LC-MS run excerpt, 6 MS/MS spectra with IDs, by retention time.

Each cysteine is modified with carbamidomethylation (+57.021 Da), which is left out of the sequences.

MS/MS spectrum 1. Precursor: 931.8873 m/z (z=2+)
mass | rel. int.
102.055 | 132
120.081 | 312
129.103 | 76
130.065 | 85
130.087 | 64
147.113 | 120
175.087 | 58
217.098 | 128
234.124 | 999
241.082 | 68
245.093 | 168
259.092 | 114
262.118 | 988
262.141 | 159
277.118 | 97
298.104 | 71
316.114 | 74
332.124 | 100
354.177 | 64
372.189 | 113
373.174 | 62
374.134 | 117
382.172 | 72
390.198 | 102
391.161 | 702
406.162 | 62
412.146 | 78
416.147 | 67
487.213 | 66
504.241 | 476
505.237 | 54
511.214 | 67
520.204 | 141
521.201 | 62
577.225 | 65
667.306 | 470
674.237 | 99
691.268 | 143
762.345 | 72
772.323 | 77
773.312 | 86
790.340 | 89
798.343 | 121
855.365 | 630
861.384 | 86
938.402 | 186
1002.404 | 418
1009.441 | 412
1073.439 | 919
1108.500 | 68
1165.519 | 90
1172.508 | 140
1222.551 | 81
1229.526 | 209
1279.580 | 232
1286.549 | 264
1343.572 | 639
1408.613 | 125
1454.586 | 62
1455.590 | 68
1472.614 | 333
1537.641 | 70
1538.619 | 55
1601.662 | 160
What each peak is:
147.113,y1
262.141,y2
390.198,y3
504.241,y4
667.306,y5
798.343,y6
855.365,y7
1002.404,y8
1073.439,y9
1172.508,y10
1229.526,y11
1286.549,y12
1343.572,y13
1472.614,y14
262.118,b2
391.161,b3
520.204,b4
577.225,b5
691.268,b7
790.340,b8
129.103,y1-18
130.087,y1-17
372.189,y3-18
373.174,y3-17
487.213,y4-17
938.402,y8-64
1009.441,y9-64
1222.551,y12-64
1279.580,y13-64
1408.613,y14-64
245.093,b2-17
374.134,b3-17
674.237,b7-17
772.323,b8-18
773.312,b8-17
1537.641,b15-64
234.124,a2
762.345,a8
241.082,int(EE-18)
259.092,int(EE)
277.118,int(FE)
298.104,int(EEG-18)
316.114,int(EEG)
406.162,int(FEE)
521.201,int(YNQD)
102.055,E immonium
120.081,F immonium
Leading candidate: NFEEGGGVAM(+15.99)GMYNQDK
Reliability: 0.99
PTMs: oxidation on M10 | Bond coverage: 15 of 16 | Order taken from the database: N1-F2

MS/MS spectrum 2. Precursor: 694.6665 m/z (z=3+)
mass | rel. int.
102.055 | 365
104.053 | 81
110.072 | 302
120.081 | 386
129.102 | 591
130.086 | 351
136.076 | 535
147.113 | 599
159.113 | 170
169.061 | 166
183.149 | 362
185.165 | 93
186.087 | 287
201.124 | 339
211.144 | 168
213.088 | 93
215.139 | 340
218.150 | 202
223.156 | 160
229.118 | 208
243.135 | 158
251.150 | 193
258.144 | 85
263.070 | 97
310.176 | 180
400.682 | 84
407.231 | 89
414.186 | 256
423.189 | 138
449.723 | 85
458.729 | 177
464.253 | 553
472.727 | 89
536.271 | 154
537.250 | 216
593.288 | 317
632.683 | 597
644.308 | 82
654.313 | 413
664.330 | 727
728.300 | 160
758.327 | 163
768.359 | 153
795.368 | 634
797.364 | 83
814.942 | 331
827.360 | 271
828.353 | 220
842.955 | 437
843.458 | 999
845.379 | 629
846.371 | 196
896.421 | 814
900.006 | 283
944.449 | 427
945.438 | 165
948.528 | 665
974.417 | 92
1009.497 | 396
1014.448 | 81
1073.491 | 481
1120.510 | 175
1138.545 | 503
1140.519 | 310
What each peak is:
147.113,y1
310.176,y2
407.231,y3
464.253,y4
593.288,y5
664.330,y6
795.368,y7
896.421,y8
1009.497,y9
1138.545,y10
644.308,b6
845.379,b8
423.189,b8(2+)
944.449,b9
472.727,b9(2+)
1073.491,b10
537.250,b10(2+)
129.102,y1-18
130.086,y1-17
654.313,y12-17(2+)
827.360,b8-18
828.353,b8-17
414.186,b8-18(2+)
159.113,a2
201.124,int(VE-28)
215.139,int(LT)
229.118,int(VE)
243.135,int(EL)
102.055,E immonium
104.053,M immonium
136.076,Y immonium
Leading candidate: VSGRDENSVELTMAEGPYK
Reliability: 0.99
PTMs: none | Bond coverage: 12 of 18 | Order taken from the database: V1-E6, N7-S8

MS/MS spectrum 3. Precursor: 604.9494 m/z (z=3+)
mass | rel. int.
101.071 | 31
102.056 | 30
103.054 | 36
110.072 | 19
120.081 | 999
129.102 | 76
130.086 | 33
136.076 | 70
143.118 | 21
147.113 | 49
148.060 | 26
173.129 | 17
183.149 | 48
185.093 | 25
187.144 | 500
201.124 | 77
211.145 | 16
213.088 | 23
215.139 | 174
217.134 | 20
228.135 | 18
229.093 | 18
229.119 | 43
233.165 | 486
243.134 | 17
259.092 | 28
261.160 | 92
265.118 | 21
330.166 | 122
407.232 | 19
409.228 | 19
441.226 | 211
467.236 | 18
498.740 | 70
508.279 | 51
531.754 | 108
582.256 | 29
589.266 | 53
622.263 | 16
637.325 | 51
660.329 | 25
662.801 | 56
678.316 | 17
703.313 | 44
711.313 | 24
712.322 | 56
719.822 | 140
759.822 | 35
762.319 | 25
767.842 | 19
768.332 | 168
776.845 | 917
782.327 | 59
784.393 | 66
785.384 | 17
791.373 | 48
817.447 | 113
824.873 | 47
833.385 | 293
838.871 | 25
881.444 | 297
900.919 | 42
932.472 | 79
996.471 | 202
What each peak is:
148.060,y1
660.329,y5
791.373,y6
531.754,y8(2+)
589.266,y9(2+)
662.801,y10(2+)
719.822,y11(2+)
776.845,y12(2+)
261.160,b2
259.092,y2-18
711.313,y11-17(2+)
767.842,y12-18(2+)
768.332,y12-17(2+)
824.873,b13-17(2+)
233.165,a2
215.139,int(LE-28)
228.135,int(LN)
229.093,int(NN)
243.134,int(LE)
102.056,E immonium
120.081,F immonium
Leading candidate: FLNNFDRDMNRLEE
Reliability: 0.99
PTMs: none | Bond coverage: 8 of 13 | Order taken from the database: F1-L2, R7-D8, N10-E13

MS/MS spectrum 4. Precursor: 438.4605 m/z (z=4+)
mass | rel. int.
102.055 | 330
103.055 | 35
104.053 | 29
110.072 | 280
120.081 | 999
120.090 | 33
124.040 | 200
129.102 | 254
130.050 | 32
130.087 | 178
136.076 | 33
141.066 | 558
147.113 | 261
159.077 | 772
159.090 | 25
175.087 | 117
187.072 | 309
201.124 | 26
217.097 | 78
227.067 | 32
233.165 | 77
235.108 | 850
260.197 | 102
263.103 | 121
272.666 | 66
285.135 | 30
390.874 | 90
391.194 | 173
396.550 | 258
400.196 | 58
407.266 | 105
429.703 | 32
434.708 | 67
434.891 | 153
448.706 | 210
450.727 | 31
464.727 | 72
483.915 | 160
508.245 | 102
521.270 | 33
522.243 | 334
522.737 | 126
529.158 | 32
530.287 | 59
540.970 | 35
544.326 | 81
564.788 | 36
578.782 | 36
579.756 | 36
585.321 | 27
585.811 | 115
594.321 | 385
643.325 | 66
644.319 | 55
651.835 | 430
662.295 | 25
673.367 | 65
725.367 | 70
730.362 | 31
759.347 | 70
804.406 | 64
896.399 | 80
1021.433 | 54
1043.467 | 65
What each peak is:
147.113,y1
260.197,y2
407.266,y3
544.326,y4
272.666,y4(2+)
673.367,y5
804.406,y6
530.287,y8(2+)
594.321,y9(2+)
396.550,y9(3+)
651.835,y10(2+)
434.891,y10(3+)
725.367,y11(2+)
483.915,y11(3+)
187.072,b2
129.102,y1-18
130.087,y1-17
585.321,y9-18(2+)
585.811,y9-17(2+)
643.325,y10-17(2+)
159.077,a2
235.108,int(DF-28)
263.103,int(DF)
285.135,int(HF)
400.196,int(DQR)
102.055,E immonium
104.053,M immonium
110.072,H immonium
120.081,F immonium
Leading candidate: GEDFDQRVMEHFIK
Reliability: 0.99
PTMs: none | Bond coverage: 11 of 13 | Order taken from the database: G1-E2, R7-V8

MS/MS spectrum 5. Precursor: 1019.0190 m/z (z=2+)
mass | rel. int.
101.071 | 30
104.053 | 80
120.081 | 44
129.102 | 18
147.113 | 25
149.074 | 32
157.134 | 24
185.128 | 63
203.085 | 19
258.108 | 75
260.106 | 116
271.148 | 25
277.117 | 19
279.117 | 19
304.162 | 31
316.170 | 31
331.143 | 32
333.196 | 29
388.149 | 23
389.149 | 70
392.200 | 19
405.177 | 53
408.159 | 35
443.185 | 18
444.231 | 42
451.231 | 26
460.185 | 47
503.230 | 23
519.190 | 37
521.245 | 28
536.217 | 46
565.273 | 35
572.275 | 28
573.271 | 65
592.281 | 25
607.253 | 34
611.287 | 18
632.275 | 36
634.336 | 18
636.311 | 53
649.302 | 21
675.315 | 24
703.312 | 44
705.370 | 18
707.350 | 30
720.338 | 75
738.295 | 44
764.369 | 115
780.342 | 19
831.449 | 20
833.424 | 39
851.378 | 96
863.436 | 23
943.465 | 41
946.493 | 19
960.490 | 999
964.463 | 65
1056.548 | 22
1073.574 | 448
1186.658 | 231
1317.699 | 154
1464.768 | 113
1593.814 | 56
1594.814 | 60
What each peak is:
304.162,y2
451.231,y3
565.273,y4
636.311,y5
707.350,y6
764.369,y7
863.436,y8
960.490,y9
1073.574,y10
1186.658,y11
1317.699,y12
1464.768,y13
1593.814,y14
185.128,b2
316.170,b3
444.231,b4
573.271,b5
720.338,b6
851.378,b7
964.463,b8
943.465,y9-17
1056.548,y10-17
703.312,b6-17
157.134,a2
203.085,int(AM)
258.108,int(QE)
260.106,int(MQ)
277.117,int(EF)
279.117,int(FM)
331.143,int(AMQ)
389.149,int(MQE)
392.200,int(FMI)
405.177,int(QEF)
408.159,int(EFM)
460.185,int(AMQE)
521.245,int(EFMI)
536.217,int(MQEF)
101.071,Q immonium
104.053,M immonium
120.081,F immonium
1594.814,y14+i
Leading candidate: LAMQEFMILPVGAANFRE
Reliability: 0.99
PTMs: none | Bond coverage: 15 of 17 | Order taken from the database: L1-A2, R17-E18

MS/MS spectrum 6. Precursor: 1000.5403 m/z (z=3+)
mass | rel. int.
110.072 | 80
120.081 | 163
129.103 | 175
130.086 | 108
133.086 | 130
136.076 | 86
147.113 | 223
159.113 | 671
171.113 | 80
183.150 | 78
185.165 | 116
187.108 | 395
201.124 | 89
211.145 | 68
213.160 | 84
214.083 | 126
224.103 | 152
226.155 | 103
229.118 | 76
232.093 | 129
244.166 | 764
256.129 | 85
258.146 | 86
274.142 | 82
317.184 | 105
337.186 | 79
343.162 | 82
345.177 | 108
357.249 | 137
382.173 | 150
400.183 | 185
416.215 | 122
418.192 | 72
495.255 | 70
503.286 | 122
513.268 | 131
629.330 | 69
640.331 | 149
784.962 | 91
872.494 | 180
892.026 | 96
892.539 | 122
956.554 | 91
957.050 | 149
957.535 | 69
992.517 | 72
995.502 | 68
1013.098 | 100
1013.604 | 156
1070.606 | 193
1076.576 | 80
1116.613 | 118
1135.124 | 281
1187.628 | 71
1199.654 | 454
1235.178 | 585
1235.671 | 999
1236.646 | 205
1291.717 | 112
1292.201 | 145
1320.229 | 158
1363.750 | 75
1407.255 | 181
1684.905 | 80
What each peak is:
147.113,y1
244.166,y2
357.249,y3
872.494,y8
784.962,y14(2+)
892.026,y16(2+)
956.554,y17(2+)
1013.098,y18(2+)
1070.606,y19(2+)
1135.124,y20(2+)
1199.654,y21(2+)
1235.178,y22(2+)
1291.717,y23(2+)
1320.229,y24(2+)
1363.750,y25(2+)
1407.255,y26(2+)
187.108,b2
274.142,b3
418.192,b5
129.103,y1-18
130.086,y1-17
226.155,y2-18
256.129,b3-18
343.162,b4-18
400.183,b5-18
513.268,b6-18
159.113,a2
171.113,int(GL)
183.150,int(LP-28)
185.165,int(VL-28)
201.124,int(SL)
211.145,int(LP)
213.160,int(VL)
214.083,int(SSG-18)
229.118,int(DL)
232.093,int(SSG)
258.146,int(SGL)
345.177,int(SSGL)
629.330,int(PSSLML)
957.050,y17(2+)+i
1013.604,y18(2+)+i
1235.671,y22(2+)+i
Leading candidate: SVSSGLAEEDLETLLQSRVLPSSLMLPK
Reliability: 0.99
PTMs: none | Bond coverage: 16 of 27 | Order taken from the database: S1-V2, T13-L14, L15-L20, P21-M25

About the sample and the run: The sample was sourced from Homo sapiens. MS/MS fragmentation: HCD.